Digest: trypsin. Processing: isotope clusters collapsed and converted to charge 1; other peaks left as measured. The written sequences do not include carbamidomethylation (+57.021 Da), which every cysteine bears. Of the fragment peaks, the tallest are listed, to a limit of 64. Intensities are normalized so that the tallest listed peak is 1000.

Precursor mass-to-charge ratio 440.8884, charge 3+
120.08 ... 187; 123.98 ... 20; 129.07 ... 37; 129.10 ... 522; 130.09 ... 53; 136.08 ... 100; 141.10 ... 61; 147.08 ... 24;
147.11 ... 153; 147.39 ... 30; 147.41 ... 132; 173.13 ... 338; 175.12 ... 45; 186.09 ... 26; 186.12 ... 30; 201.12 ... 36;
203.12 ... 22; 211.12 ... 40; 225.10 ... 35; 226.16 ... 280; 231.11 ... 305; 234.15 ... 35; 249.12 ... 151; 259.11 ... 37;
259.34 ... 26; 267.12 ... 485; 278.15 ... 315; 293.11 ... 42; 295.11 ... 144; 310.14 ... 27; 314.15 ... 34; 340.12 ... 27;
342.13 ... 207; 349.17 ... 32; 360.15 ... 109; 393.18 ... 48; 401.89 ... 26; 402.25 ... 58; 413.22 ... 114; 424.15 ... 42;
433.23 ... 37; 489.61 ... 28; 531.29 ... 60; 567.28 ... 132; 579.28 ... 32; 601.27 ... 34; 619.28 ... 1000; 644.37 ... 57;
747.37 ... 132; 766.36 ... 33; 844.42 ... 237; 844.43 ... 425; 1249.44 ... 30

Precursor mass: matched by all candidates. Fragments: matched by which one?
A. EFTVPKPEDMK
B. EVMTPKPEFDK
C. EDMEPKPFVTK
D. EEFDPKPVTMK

EFTVPKPEDMK (A). Series b and y, matched ions: 7 for A, 2 for B, 1 for C and 2 for D.

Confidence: 0.99
Peak labels:
Imm-F 120.08
y1-H2O 129.10
y1-NH3 130.09
y1 147.11
a2 249.12
b2-H2O 259.11
y2 278.15
y5^2 310.14
PED internal 342.13
b3-H2O 360.15
y3 393.18
PKPED internal 567.28
y5-H2O 601.27
y5 619.28
y6 747.37
y7 844.42